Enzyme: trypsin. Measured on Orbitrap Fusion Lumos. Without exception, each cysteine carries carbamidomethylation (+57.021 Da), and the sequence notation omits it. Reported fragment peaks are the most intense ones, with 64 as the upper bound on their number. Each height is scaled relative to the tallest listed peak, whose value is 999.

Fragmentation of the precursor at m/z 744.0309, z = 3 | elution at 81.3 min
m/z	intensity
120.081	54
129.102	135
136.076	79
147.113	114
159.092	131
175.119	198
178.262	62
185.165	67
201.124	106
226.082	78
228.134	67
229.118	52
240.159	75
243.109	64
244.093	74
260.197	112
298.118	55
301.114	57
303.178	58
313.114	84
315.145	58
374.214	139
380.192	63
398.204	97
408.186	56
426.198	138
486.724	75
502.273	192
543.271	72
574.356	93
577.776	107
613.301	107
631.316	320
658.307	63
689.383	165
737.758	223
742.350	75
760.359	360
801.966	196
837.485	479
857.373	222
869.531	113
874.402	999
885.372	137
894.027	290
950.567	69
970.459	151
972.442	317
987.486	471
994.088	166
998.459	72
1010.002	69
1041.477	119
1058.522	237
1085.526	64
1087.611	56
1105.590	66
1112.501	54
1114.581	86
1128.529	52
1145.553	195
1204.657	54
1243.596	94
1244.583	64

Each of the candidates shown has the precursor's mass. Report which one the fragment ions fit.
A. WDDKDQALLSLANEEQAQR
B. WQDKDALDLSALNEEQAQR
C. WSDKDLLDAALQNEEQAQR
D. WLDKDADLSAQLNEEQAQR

B.

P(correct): 0.99
Fragment assignments: [(159.092, "immonium W"), (175.119, "y1"), (201.124, "int(LS)"), (228.134, "int(LN)"), (229.118, "int(LD)"), (244.093, "int(QD)"), (298.118, "b2-NH3"), (303.178, "y2"), (315.145, "b2"), (374.214, "y3"), (486.724, "b8 2+"), (502.273, "y4"), (543.271, "b9 2+"), (577.776, "b10-H2O 2+"), (613.301, "y5-H2O"), (631.316, "y5"), (742.350, "y6-H2O"), (760.359, "y6"), (857.373, "y7-NH3"), (874.402, "y7"), (970.459, "y8-NH3"), (972.442, "b8"), (987.486, "y8"), (1058.522, "y9"), (1085.526, "b9"), (1128.529, "y10-NH3"), (1145.553, "y10"), (1243.596, "b11")]